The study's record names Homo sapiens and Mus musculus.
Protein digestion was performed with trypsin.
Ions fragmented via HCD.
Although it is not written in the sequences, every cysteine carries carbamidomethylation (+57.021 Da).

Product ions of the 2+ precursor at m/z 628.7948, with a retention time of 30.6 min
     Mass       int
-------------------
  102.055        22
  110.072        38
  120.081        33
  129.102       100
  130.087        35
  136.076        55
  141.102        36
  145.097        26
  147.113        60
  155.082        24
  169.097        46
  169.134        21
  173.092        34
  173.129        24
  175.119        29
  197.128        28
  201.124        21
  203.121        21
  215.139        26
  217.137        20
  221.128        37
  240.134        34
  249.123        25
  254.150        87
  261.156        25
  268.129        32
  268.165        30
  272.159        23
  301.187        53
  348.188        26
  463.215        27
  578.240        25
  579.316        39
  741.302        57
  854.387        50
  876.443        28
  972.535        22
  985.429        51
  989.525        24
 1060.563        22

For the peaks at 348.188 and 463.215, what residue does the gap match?
Taking the difference yields 115.027, in agreement with aspartate (D), residue mass 115.027.

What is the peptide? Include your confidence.
ATVMLYDDSNK (prob. 0.99)

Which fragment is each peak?
y1-H2O+ = 129.102; b3-H2O+ = 254.150; y1+ = 147.113; y6+ = 741.302; Y immonium = 136.076; y8+ = 985.429; y7+ = 854.387; y1-NH3+ = 130.087; b2+ = 173.092; y4+ = 463.215; a2+ = 145.097; y3+ = 348.188; y5+ = 578.240; y2+ = 261.156; TV-CO internal = 173.129; b2-H2O+ = 155.082; b3+ = 272.159; TV internal = 201.124

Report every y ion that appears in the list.
y1, y2, y3, y4, y5, y6, y7 and y8.